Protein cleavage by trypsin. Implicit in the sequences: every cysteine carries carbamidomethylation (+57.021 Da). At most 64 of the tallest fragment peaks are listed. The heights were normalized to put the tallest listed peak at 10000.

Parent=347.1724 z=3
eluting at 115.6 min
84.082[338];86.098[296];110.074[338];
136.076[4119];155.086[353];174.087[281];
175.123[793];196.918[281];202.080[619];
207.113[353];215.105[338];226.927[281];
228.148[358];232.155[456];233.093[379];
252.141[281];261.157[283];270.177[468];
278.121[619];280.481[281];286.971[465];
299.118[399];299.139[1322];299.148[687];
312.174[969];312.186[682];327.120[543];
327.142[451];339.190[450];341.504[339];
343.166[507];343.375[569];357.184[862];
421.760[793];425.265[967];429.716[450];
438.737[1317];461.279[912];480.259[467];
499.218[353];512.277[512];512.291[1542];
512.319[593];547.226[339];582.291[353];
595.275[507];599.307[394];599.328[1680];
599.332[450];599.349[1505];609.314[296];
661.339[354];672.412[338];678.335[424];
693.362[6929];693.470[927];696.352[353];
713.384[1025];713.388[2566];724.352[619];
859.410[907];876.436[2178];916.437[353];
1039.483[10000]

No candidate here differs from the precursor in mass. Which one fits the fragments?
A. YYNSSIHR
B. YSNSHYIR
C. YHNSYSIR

Selected: A, YYNSSIHR. Ion matches (b and y): 10 for A, 3 for B and 3 for C.

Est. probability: 99%
Peak annotations:
| m/z | ion |
|---|---|
| 86.098 | imm. L/I |
| 110.074 | imm. H |
| 136.076 | imm. Y |
| 175.123 | y1+ |
| 299.139 | a2+ |
| 312.174 | y2+ |
| 327.142 | b2+ |
| 341.504 | p-NH3+++ |
| 357.184 | y6++ |
| 425.265 | y3+ |
| 429.716 | y7-H2O++ |
| 438.737 | y7++ |
| 512.291 | y4+ |
| 582.291 | y5-NH3+ |
| 599.328 | y5+ |
| 696.352 | y6-NH3+ |
| 713.384 | y6+ |
| 859.410 | y7-NH3+ |
| 876.436 | y7+ |